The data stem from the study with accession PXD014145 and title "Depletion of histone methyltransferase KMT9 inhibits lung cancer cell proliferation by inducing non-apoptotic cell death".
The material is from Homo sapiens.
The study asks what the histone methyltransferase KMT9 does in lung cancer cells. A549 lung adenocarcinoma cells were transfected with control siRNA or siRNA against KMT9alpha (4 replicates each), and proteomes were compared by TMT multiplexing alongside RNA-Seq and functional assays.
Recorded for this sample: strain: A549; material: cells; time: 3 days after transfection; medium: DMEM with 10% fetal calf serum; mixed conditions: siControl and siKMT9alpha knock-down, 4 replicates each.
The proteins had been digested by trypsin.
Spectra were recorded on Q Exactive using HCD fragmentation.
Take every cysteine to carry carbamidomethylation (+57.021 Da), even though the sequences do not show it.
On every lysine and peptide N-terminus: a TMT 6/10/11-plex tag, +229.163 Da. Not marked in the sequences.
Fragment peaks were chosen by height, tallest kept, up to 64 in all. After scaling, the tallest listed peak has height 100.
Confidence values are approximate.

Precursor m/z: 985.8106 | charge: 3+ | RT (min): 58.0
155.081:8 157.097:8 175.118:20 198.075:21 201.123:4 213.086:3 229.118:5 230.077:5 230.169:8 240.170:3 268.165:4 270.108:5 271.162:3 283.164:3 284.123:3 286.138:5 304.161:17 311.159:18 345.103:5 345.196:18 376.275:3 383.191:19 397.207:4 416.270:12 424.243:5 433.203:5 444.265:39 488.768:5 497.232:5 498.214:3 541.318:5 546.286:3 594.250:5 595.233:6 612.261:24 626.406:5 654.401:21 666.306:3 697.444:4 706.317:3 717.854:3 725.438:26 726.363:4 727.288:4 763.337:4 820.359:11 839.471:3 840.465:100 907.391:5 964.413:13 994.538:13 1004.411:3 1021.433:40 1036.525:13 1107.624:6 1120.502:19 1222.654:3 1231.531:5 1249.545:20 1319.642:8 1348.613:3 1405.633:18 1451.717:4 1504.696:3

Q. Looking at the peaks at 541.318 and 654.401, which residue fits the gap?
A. Taking the difference yields 113.083, in agreement with leucine or isoleucine (L/I), residue mass 113.084.

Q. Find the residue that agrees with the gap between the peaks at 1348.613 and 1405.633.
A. That is a gap of 57.020, so it matches glycine (G) (residue mass 57.021).

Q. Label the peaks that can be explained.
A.
y1: 175.118
y2: 304.161
y3: 433.203
y4: 546.286
y5: 706.317
y6: 763.337
y7: 820.359
y8: 907.391
y9: 964.413
y10: 1021.433
y11: 1120.502
y12: 1249.545
y13: 1348.613
y14: 1405.633
y15: 1504.696
b1: 345.196
b2: 444.265
b3: 541.318
b4: 654.401
b5: 725.438
b6: 840.465
b8: 994.538
b9: 1107.624
b10: 1222.654
b12: 1451.717
y10-NH3: 1004.411
y12-H2O: 1231.531
a2: 416.270
a4: 626.406
a5: 697.444
internal-PG: 155.081
internal-VG: 157.097
internal-LD-CO: 201.123
internal-DP: 213.086
internal-LD: 229.118
internal-DN: 230.077
internal-PGL: 268.165
internal-DPG: 270.108
internal-ADP: 284.123
internal-GLD: 286.138
internal-DND: 345.103
internal-DPGL: 383.191
internal-PLAD: 397.207
internal-PGLDN: 497.232
internal-PGLDND: 612.261
intact tag: 230.169

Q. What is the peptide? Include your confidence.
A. DVPLADPGLDNDVGVEVGGSGGCLEER, very high, 99%